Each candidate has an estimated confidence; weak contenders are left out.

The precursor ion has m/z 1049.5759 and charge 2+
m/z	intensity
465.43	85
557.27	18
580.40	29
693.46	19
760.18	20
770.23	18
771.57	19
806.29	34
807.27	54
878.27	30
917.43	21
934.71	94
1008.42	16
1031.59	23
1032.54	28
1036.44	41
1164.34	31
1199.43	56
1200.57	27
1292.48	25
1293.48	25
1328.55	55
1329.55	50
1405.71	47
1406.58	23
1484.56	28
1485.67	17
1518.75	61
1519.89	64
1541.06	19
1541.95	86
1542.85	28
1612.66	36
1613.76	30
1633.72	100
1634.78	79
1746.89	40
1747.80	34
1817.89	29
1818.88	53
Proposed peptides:
1. MVLAAAGGVEHQQLLDLAQK[+6.0201]: secure
Monoisotopic mass: 2097.1348 Da
Share of listed intensity explained: 91%
Cleavages seen: 14 of 19
Protein's organism: Mus musculus
Order taken from the database: M1-L3, G8-V9, Q19-K20
Fragment ions:
m/z 1633.72: b16
m/z 934.71: y18++ or y8
m/z 1541.95: y14
m/z 465.43: y4
m/z 1634.78: b16 M+1
m/z 1519.89: b15 M+1
m/z 1518.75: b15
m/z 1199.43: y10
m/z 1328.55: y11
m/z 807.27: y15++
m/z 1329.55: y11 M+1
m/z 1405.71: b14
m/z 1036.44: b11
m/z 1746.89: b17
m/z 1612.66: y15
m/z 806.29: y7
m/z 1747.80: b17 M+1
m/z 1164.34: b12
m/z 1613.76: y15 M+1
m/z 878.27: y17++
m/z 1817.89: b18
m/z 580.40: y5
m/z 1542.85: y14 M+1
m/z 1484.56: y13
m/z 1200.57: y10 M+1
m/z 1292.48: b13
m/z 1406.58: b14 M+1
m/z 917.43: y8-NH3
m/z 760.18: b15++
m/z 771.57: y14++
m/z 693.46: y6
m/z 557.27: b6
m/z 770.23: b9
m/z 1485.67: y13 M+1
m/z 1008.42: a11

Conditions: The specimen is from Mus musculus. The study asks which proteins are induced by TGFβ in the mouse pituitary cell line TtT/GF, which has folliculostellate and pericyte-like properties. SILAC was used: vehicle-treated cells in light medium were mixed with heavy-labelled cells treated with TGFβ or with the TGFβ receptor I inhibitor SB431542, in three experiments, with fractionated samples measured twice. Experimental condition: strain: TtT/GF; material: cultured cells; silac mix: vehicle (light) and TGFβ (heavy); fraction: fraction 8. enzyme=trypsin. Spectrometer: LTQ Orbitrap. The fragment scans are low resolution (about ±0.5 m/z).